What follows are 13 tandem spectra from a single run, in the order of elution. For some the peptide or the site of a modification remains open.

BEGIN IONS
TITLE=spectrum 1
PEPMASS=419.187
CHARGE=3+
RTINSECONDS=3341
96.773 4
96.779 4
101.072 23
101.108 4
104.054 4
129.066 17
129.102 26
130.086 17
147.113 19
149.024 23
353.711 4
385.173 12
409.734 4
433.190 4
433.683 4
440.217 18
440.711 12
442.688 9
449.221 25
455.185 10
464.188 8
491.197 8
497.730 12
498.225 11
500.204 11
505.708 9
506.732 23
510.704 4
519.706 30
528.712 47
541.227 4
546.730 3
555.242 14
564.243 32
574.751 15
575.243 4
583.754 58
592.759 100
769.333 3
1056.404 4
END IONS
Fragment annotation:
147.113	y1
449.221	y9++
506.732	y10++
564.243	y11++
592.759	y12++
129.066	b2
129.102	y1-H2O
130.086	y1-NH3
440.217	y9-H2O++
440.711	y9-NH3++
497.730	y10-H2O++
498.225	y10-NH3++
555.242	y11-H2O++
583.754	y12-H2O++
101.072	a2
101.108	Imm-K
Candidate: AGDDAAGLAISEK plus a calcium ion in place of two protons (+37.947 Da), site not determined
Est. probability: 25%
Measured neutral mass: 1254.539 Da

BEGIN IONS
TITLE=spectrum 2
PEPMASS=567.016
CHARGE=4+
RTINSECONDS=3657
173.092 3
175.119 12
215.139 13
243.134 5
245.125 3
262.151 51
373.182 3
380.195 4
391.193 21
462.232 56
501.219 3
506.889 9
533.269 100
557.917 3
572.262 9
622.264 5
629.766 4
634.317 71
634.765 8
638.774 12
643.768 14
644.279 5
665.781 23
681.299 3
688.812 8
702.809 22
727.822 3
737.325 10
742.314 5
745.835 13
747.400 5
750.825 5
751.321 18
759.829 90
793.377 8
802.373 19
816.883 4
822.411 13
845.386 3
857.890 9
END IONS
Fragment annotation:
175.119	y1
262.151	y2
391.193	y3
462.232	y4
533.269	y5
634.317	y6
747.400	y7
622.264	y12++
665.781	y13++
243.134	b2
380.195	b3
822.411	b7
702.809	b13++
759.829	b14++
245.125	y2-NH3
373.182	y3-H2O
750.825	b14-H2O++
751.321	b14-NH3++
857.890	b16-H2O++
215.139	a2
173.092	internal TA
Candidate: LEHTINNLSASGENLTAAESR, carrying a calcium ion in place of two protons (+37.947 Da) at an undetermined site
Est. probability: 90%
Measured neutral mass: 2264.035 Da

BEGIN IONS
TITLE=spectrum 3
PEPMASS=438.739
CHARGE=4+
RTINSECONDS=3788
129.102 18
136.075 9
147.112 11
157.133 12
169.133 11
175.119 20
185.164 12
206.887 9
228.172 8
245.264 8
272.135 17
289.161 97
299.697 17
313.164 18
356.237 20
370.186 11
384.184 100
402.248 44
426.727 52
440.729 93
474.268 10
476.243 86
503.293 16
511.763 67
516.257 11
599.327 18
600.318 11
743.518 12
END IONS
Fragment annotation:
175.119	y1
289.161	y2
402.248	y3
503.293	y4
516.257	b4
384.184	b6++
440.729	b7++
476.243	b8++
511.763	b9++
272.135	y2-NH3
599.327	y5-H2O
Candidate: MRIN[Deamidated]HNIAALNTLNR
Est. probability: 80%
Lower-ranked matches: MRINHN[Deamidated]IAALNTLNR - 15%
The site of the modification is ambiguous.
Measured neutral mass: 1750.927 Da

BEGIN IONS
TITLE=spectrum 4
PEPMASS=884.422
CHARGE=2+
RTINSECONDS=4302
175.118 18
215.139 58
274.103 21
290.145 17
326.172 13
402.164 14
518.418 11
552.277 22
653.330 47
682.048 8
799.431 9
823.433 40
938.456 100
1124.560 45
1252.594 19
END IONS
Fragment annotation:
175.118	y1
290.145	y2
552.277	y4
653.330	y5
823.433	y7
938.456	y8
1124.560	y10
1252.594	y11
326.172	b3-H2O
215.139	a2
274.103	internal TGD
402.164	internal TGDQ
Candidate: EITGDQSVN[Deamidated]GITYVDR
Est. probability: 99%
Elemental formula: C74H118N20O30
Calculated monoisotopic mass: 1766.8323 Da
Matched intensity: 94%
Measured neutral mass: 1766.829 Da

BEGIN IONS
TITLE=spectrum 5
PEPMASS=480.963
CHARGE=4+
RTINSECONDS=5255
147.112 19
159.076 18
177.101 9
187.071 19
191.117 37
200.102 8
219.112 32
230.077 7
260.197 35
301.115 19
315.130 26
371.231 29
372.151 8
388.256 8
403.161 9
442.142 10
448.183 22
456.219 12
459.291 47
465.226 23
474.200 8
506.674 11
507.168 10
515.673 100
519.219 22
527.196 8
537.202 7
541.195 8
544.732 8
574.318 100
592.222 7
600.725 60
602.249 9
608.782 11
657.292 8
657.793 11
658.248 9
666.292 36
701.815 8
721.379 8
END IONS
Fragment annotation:
147.112	y1
260.197	y2
388.256	y3
459.291	y4
574.318	y5
721.379	y6
608.782	y11++
666.292	y12++
701.815	y13++
219.112	b2
448.183	b4
519.219	b5
371.231	y3-NH3
657.292	y12-H2O++
191.117	a2
159.076	internal AD-CO
187.071	internal AD
200.102	internal AQ
230.077	internal DN
301.115	internal ADN
315.130	internal DAQ
372.151	internal ADNA
657.793	y12-H2O++ iso1
Candidate: FADNAADTADIGFDAQLK with a calcium ion in place of two protons (+37.947 Da); the site is not settled
Est. probability: 90%
Measured neutral mass: 1919.823 Da

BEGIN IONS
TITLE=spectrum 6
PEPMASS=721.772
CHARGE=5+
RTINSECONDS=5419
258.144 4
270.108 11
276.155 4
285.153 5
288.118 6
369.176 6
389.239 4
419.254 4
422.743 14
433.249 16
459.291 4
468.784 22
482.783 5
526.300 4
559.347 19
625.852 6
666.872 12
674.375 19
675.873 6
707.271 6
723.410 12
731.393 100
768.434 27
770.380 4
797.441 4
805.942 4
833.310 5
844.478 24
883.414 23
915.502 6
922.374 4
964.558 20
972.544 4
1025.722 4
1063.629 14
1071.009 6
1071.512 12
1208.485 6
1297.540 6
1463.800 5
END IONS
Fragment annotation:
276.155	y2
389.239	y3
559.347	y5
674.375	y6
731.393	y7
844.478	y8
422.743	y8++
915.502	y9
972.544	y10
883.414	y18++
1071.009	y21++
285.153	b3
526.300	b5
768.434	b7
433.249	b8++
964.558	b9
482.783	b9++
1063.629	b10
675.873	b13++
1463.800	b14
805.942	b15++
258.144	y2-H2O
666.872	b13-H2O++
723.410	b14-H2O++
797.441	b15-NH3++
270.108	internal DPG
288.118	internal GET
1071.512	y21++ iso1
Candidate: VANQLKNPVVGETIFIDPGHGDQDSGAIGN[Deamidated]GLLEK at M+1
Est. probability: 90%
Elemental formula: C157H251N43O54
Calculated monoisotopic mass: 3602.8217 Da
Matched intensity: 84%
Measured neutral mass: 3603.824 Da (M+1 peak)

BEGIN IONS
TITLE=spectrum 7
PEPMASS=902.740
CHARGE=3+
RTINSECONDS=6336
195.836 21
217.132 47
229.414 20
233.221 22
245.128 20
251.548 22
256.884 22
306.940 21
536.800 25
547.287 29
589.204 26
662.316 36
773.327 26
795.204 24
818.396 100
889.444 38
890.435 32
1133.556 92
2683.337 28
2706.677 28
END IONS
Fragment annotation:
547.287	y5
662.316	y6
818.396	y8
889.444	y9
1133.556	y11
773.327	b7
245.128	internal PF
Candidate: ALC[Carbamidomethyl]QNADIYFMDEPFAGVDAATER at M+2
Est. probability: 90%
Elemental formula: C117H174N30O40S2
Calculated monoisotopic mass: 2703.1945 Da
Matched intensity: 50%
Measured neutral mass: 2705.198 Da (M+2 peak)

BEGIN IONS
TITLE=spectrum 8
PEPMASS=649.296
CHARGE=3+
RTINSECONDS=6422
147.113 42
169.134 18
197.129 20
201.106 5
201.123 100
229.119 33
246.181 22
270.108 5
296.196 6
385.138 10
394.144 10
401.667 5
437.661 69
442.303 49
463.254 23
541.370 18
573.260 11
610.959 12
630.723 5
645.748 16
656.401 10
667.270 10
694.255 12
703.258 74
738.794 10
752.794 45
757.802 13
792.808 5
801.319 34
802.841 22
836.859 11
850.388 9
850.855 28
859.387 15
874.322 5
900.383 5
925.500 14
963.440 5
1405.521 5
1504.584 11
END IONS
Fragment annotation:
147.113	y1
246.181	y2
442.303	y4
541.370	y5
656.401	y6
925.500	y9
463.254	y9++
802.841	y14++
859.387	y15++
573.260	y15+++
610.959	y16+++
229.119	b2
874.322	b7
1405.521	b12
1504.584	b13
850.388	y15-H2O++
201.123	a2
169.134	internal VP-CO
197.129	internal VP
270.108	internal PGD
296.196	internal VPV
385.138	internal PGDD
Candidate: DLLSEYDFPGDDVPVVK and a calcium ion in place of two protons (+37.947 Da), position not fixed by the fragments
Est. probability: 90%
Measured neutral mass: 1944.866 Da

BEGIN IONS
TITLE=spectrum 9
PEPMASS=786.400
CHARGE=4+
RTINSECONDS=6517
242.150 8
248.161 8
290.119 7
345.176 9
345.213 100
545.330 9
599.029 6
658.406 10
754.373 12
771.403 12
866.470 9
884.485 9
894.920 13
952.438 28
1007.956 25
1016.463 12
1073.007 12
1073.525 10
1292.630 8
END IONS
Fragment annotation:
248.161	y2
345.213	y3
545.330	y5
658.406	y6
1292.630	y12
894.920	y16++
952.438	y17++
1016.463	y18++
1073.007	y19++
242.150	b2
771.403	b8
884.485	b9
1007.956	y18-NH3++
754.373	b8-NH3
866.470	b9-H2O
Candidate: QLTSVQGGLLIQDLDMHGFDDAEISIPTK at M+1
Est. probability: 90%
Elemental formula: C137H221N35O47S
Calculated monoisotopic mass: 3140.5700 Da
Matched intensity: 89%
Measured neutral mass: 3141.571 Da (M+1 peak)

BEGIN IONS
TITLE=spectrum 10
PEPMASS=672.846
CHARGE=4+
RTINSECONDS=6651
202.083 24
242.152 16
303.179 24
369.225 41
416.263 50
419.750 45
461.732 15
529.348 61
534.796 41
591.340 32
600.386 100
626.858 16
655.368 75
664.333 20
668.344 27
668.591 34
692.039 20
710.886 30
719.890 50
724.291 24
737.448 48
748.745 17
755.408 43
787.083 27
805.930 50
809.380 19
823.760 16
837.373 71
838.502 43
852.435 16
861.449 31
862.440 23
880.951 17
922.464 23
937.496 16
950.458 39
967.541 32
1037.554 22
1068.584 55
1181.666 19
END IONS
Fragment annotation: none made
Candidate: none found
Measured neutral mass: 2687.355 Da

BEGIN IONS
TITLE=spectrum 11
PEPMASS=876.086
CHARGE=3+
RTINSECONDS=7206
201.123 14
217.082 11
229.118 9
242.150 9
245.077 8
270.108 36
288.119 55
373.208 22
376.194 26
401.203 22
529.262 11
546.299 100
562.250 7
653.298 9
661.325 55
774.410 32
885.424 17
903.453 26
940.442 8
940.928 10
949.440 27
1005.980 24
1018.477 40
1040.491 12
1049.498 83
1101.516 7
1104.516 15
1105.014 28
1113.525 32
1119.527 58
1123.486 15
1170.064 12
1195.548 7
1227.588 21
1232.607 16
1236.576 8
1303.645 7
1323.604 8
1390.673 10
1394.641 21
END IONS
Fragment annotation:
376.194	y3
546.299	y5
661.325	y6
774.410	y7
903.453	y8
1018.477	y9
1119.527	y10
1232.607	y11
1303.645	y12
1390.673	y13
949.440	y17++
1005.980	y18++
1049.498	y19++
1113.525	y20++
1170.064	y21++
1227.588	y22++
288.119	b3
401.203	b4
529.262	b5
1123.486	b10
1236.576	b11
1323.604	b12
1394.641	b13
1101.516	y10-H2O
940.442	y17-H2O++
940.928	y17-NH3++
1040.491	y19-H2O++
1104.516	y20-H2O++
1105.014	y20-NH3++
270.108	b3-H2O
373.208	a4
201.123	internal SI
217.082	internal TD
229.118	internal DL
242.150	internal LQ
245.077	internal DE
Candidate: ATDLQSIQDEISALTDEIDGISNR with a sodium ion in place of a proton (+21.982 Da); the site is not settled
Est. probability: 90%
Measured neutral mass: 2625.236 Da

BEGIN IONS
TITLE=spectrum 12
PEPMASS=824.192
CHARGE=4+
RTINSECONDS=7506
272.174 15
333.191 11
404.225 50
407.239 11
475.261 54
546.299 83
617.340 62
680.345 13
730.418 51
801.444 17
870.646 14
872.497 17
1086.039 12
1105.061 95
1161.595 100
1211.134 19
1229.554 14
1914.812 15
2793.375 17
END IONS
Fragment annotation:
333.191	y3
404.225	y4
475.261	y5
546.299	y6
617.340	y7
730.418	y8
801.444	y9
872.497	y10
1105.061	b20++
1161.595	b21++
1211.134	b22++
Candidate: IGIIKELDESPDGIHTFLDDIVAALAAAAASR at M+1
Est. probability: 90%
Elemental formula: C146H238N38O48
Calculated monoisotopic mass: 3291.7351 Da
Matched intensity: 84%
Measured neutral mass: 3292.739 Da (M+1 peak)

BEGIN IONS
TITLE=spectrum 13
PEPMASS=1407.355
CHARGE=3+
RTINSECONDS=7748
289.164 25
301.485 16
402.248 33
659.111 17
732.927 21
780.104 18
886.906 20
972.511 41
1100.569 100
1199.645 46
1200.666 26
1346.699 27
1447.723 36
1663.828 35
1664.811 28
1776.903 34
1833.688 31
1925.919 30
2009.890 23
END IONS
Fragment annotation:
289.164	y2
402.248	y3
972.511	y8
1100.569	y9
1199.645	y10
1346.699	y11
1663.828	y14
1776.903	y15
Candidate: ETTGFNIFNASSYLTIDENGPVALSETFVQDVNEILNR at M+2
Est. probability: 30%
Lower-ranked matches: ETTGFNIFNASSYLTIDEN[Deamidated]GPVALSETFVQDVNEILNR at M+1 - 20%
Either deamidation, or the instrument picked a heavier isotope.
Measured neutral mass: 4219.043 Da (M+2 peak)

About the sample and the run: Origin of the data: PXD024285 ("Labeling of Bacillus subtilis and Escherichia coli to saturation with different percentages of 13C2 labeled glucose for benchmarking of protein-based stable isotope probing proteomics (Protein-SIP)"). Organisms in this study: Escherichia coli and Bacillus subtilis subsp. subtilis 6051-HGW. Benchmark for protein-based stable isotope probing: Escherichia coli and Bacillus subtilis pure cultures were grown to saturation labeling with glucose in which 0 to 10% was replaced by single-carbon labeled 13C2 glucose (eight levels, triplicate cultures). Proteomes were measured to test algorithms estimating 13C content of peptides. Conditions of this sample: strain: ATCC 6051; material: cells; medium: Bacillus minimal medium with glucose; treatment: glucose-2-13C labeling; dose: 0% 13C2 glucose (natural abundance). Enzyme used for proteolysis: trypsin. Setup: Q Exactive Plus, HCD.